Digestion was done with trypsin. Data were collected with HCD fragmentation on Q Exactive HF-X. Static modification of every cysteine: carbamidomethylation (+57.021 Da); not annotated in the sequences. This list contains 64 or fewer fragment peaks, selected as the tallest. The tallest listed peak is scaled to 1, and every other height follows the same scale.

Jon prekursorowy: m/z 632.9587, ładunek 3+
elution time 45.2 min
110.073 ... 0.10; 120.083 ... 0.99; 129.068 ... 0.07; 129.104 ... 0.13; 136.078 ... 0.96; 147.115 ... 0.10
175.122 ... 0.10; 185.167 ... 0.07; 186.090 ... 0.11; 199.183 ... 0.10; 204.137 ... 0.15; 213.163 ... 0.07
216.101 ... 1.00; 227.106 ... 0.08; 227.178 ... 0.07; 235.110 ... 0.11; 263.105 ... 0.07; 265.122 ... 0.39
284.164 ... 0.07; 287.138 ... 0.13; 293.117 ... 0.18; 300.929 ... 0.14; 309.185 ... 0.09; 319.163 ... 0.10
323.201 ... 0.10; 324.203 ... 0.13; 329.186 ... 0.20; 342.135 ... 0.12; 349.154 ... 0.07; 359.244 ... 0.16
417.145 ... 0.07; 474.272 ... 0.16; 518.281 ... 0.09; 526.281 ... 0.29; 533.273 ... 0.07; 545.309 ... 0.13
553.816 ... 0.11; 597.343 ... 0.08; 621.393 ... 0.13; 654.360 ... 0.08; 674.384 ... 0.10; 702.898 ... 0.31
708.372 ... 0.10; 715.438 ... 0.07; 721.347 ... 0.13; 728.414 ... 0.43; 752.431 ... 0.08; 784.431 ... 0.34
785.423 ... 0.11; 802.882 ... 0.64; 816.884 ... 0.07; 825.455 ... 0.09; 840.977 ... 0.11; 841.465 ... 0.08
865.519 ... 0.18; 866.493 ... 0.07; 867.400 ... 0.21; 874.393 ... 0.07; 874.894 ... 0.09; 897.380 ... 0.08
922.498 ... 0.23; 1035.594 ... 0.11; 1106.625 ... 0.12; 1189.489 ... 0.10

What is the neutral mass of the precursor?
It comes to 1895.854 Da, via (m/z − 1.00728) × 3.

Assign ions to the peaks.
immonium F 120.083; immonium Y 136.078; y1 175.122; a2 265.122; b2 293.117; y3 359.244; y4 474.272; y5 545.309; y6 708.372; y12++ 721.347; y13++ 802.882; y14++ 867.400; b9 1189.489

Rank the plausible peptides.
1. YEYFRADEDYADIAR: 99%
Probable second peptide in the scan: TNIYGGAIALGHPIGASGAR (3+, m/z 632.68): b2 216.101; b3 329.186; y8 728.414; y10 922.498; y12 1106.625